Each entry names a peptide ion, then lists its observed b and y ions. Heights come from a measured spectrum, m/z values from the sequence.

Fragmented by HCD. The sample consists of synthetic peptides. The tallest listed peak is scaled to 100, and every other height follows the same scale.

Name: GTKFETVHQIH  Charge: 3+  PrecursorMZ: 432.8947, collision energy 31
* 156.077; 100 <y1>
* 159.076; 8 <b2>
* 267.643; 24 <y4++>
* 269.161; 13 <y2>
* 287.171; 1 <b3>
* 317.177; 4 <y5++>
* 367.701; 8 <y6++>
* 397.219; 11 <y3>
* 432.222; 7 <y7++>
* 434.240; 3 <b4>
* 450.732; 3 <b8++>
* 505.756; 26 <y8++>
* 514.762; 6 <b9++>
* 534.278; 26 <y4>
* 563.282; 3 <b5>
* 569.804; 7 <y9++>
* 571.304; 2 <b10++>
* 633.347; 5 <y5>
* 664.330; 5 <b6>
* 734.394; 8 <y6>
* 763.398; 2 <b7>
* 863.437; 4 <y7>
* 1010.505; 2 <y8>

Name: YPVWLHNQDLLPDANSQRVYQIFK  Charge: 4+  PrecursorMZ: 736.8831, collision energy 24
* 261.123; 8 <b2>
* 522.607; 21 <y13+++>
* 577.275; 17 <b9++>
* 633.817; 21 <b10++>
* 677.367; 12 <y11++>
* 690.359; 12 <b11++>
* 783.407; 100 <y13++>
* 839.949; 12 <y14++>
* 862.447; 12 <y21+++>
* 895.470; 17 <y22+++>
* 896.491; 21 <y15++>
* 927.821; 8 <y23+++>
* 954.005; 8 <y16++>

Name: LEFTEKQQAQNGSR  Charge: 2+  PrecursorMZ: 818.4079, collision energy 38
* 175.119; 20 <y1>
* 243.134; 86 <b2>
* 262.151; 4 <y2>
* 319.172; 11 <y3>
* 390.202; 9 <b3>
* 433.215; 19 <y4>
* 491.250; 8 <b4>
* 508.765; 12 <y9++>
* 561.274; 21 <y5>
* 573.286; 4 <y10++>
* 623.810; 4 <y11++>
* 632.311; 47 <y6>
* 697.345; 8 <y12++>
* 760.370; 68 <y7>
* 888.428; 100 <y8>
* 1016.523; 61 <y9>
* 1145.566; 39 <y10>
* 1246.613; 33 <y11>
* 1393.682; 21 <y12>

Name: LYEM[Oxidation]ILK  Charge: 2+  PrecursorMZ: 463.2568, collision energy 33
* 147.113; 27 <y1>
* 260.197; 29 <y2>
* 277.155; 19 <b2>
* 373.281; 18 <y3>
* 406.197; 5 <b3>
* 406.715; 5 <y6++>
* 520.316; 21 <y4>
* 553.233; 25 <b4>
* 649.359; 100 <y5>
* 666.317; 5 <b5>
* 812.422; 91 <y6>

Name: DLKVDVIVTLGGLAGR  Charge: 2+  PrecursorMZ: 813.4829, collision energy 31
* 175.119; 3 <y1>
* 229.118; 3 <b2>
* 232.140; 2 <y2>
* 303.178; 3 <y3>
* 357.213; 16 <b3>
* 456.282; 55 <b4>
* 473.283; 6 <y5>
* 530.305; 35 <y6>
* 571.309; 27 <b5>
* 643.389; 20 <y7>
* 670.377; 21 <b6>
* 699.427; 26 <y14++>
* 744.436; 51 <y8>
* 755.969; 7 <y15++>
* 783.461; 13 <b7>
* 843.505; 81 <y9>
* 882.529; 3 <b8>
* 956.589; 84 <y10>
* 1055.657; 40 <y11>
* 1170.684; 100 <y12>
* 1269.753; 68 <y13>

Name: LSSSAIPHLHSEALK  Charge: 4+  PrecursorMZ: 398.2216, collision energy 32
* 147.113; 18 <y1>
* 201.123; 9 <b2>
* 260.197; 7 <y2>
* 331.234; 6 <y3>
* 342.687; 2 <y6++>
* 344.526; 3 <y9+++>
* 399.229; 3 <y7++>
* 446.225; 2 <b5>
* 460.277; 3 <y4>
* 467.759; 35 <y8++>
* 516.285; 100 <y9++>
* 547.309; 13 <y5>
* 572.827; 6 <y10++>
* 608.346; 4 <y11++>
* 651.862; 7 <y12++>
* 684.367; 30 <y6>
* 695.378; 1 <y13++>
* 797.452; 31 <y7>
* 934.510; 10 <y8>
* 1031.563; 26 <y9>